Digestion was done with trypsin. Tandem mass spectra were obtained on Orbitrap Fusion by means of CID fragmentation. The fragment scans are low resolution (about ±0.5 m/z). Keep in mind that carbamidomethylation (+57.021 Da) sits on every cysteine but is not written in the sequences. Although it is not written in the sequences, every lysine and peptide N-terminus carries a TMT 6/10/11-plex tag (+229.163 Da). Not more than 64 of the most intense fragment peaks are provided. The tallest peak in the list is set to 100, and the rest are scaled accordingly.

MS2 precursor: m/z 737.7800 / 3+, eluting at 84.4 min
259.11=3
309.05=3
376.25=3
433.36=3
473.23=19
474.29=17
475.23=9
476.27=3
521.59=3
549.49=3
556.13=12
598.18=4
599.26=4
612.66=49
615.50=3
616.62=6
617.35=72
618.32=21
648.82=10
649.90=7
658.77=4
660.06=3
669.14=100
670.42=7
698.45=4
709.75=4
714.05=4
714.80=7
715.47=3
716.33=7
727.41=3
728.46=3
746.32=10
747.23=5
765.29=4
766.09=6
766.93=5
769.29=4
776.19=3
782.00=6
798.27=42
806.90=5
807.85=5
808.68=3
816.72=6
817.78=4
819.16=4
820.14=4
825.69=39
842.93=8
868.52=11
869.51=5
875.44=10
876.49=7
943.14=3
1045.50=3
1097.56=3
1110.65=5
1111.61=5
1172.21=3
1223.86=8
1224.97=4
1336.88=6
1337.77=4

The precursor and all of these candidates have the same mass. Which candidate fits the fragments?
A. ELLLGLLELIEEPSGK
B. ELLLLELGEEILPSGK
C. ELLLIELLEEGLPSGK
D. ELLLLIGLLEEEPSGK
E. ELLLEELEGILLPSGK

Result: A, ELLLGLLELIEEPSGK.

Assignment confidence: near certain
Peaks accounted for: y1 at 376.25, y2 at 433.36, b8++ at 556.13, b9++ at 612.66, y4 at 617.35, y4 iso1 at 618.32, b10++ at 669.14, a4 at 670.42, b4 at 698.45, y5 at 746.32, y5 iso1 at 747.23, b12++ at 798.27, b6 at 868.52, b6 iso1 at 869.51, y6 at 875.44, y6 iso1 at 876.49, b8 at 1110.65, b9 at 1223.86, b9 iso1 at 1224.97, b10 at 1336.88, b10 iso1 at 1337.77